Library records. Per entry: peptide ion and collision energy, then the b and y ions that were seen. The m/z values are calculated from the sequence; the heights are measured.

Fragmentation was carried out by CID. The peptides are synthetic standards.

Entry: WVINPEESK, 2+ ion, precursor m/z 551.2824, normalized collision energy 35
234.145 4 y2
286.155 34 b2
363.187 1 y3
399.239 8 b3
408.709 1 y7^2
458.243 1 y8^2
492.230 1 y4
513.282 7 b4
589.283 15 y5
610.335 1 b5
703.326 28 y6
739.377 1 b6
816.410 100 y7
868.420 5 b7
915.478 5 y8
955.452 1 b8

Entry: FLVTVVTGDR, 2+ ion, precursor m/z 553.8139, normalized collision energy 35
175.119 3 y1
261.160 49 b2
290.146 4 y2
323.680 1 y6^2
347.167 43 y3
360.228 22 b3
374.203 1 y7^2
423.738 10 y8^2
448.215 42 y4
461.276 22 b4
480.280 1 y9^2
547.283 100 y5
560.344 9 b5
646.352 28 y6
659.413 22 b6
747.400 84 y7
760.460 20 b7
817.482 2 b8
846.468 90 y8
932.509 2 b9
959.552 1 y9

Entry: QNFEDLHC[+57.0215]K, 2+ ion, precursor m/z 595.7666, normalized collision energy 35
243.109 36 b2
279.147 4 y4^2
307.143 60 y2
390.177 4 b3
401.182 7 y6^2
442.698 18 b7^2
444.202 58 y3
519.220 28 b4
522.714 32 b8^2
557.286 100 y4
634.247 15 b5
672.313 75 y5
747.331 34 b6
801.356 46 y6
884.390 44 b7
948.424 83 y7
1044.420 48 b8
1062.467 21 y8

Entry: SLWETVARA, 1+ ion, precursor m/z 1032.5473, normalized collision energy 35
317.193 2 y3
387.203 5 b3
416.262 4 y4
516.245 8 b4
517.309 65 y5
617.293 17 b5
646.352 8 y6
716.361 10 b6
787.398 7 b7
832.431 7 y7
943.500 100 b8
945.515 3 y8

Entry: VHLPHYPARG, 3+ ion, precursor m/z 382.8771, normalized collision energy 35
116.574 1 y2^2
119.071 1 b2^2
152.092 1 y3^2
200.619 8 y4^2
224.139 1 b4^2
232.140 1 y2
237.135 21 b2
282.150 18 y5^2
292.669 28 b5^2
303.178 4 y3
350.219 54 b3
350.680 31 y6^2
374.200 64 b6^2
399.206 12 y7^2
400.230 100 y4
422.727 1 b7^2
447.271 1 b4
455.748 30 y8^2
458.245 1 b8^2
524.278 13 y9^2
536.296 1 b9^2
563.294 17 y5
584.330 33 b5
700.353 1 y6
747.394 1 b6
797.405 2 y7